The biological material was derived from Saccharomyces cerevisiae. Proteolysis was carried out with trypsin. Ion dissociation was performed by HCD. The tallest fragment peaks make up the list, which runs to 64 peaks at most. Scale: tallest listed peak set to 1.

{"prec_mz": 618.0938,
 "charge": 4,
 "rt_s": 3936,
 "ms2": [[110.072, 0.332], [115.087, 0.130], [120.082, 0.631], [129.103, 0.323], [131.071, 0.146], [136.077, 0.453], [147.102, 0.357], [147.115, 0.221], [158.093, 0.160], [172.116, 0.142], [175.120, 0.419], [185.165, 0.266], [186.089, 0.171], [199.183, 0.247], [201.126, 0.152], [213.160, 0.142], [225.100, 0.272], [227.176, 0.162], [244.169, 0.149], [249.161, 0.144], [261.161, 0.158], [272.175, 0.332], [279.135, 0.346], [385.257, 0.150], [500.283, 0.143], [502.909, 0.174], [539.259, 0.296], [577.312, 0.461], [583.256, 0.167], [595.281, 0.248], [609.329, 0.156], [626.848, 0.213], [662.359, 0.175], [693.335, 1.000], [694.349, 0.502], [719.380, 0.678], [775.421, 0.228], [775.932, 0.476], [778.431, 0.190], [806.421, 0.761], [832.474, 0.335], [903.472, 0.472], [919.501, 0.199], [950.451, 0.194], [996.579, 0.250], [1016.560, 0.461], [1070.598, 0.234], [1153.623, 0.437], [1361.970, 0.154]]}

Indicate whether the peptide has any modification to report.
No, there is none to report.

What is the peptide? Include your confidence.
SHLGGSPGILINAVHLQNEFIPR, 0.99

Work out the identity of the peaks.
110.072 [imm H]; 120.082 [imm F]; 158.093 [y1-NH3]; 175.120 [y1]; 186.089 [internal NA]; 199.183 [internal IL-CO]; 225.100 [b2]; 227.176 [internal IL]; 261.161 [internal FI]; 272.175 [y2]; 385.257 [y3]; 539.259 [b6]; 577.312 [y9++]; 609.329 [b13++]; 626.848 [y10++]; 662.359 [y11++]; 693.335 [b8]; 719.380 [y12++]; 775.421 [y6]; 775.932 [y13++]; 778.431 [a9]; 806.421 [b9]; 832.474 [y14++]; 903.472 [y7]; 919.501 [b10]; 1016.560 [y8]; 1153.623 [y9]

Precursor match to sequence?
The expected m/z is 618.0895, making the error +7.0 ppm.

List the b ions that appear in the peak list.
b2, b6, b8, b9, b10 and b13.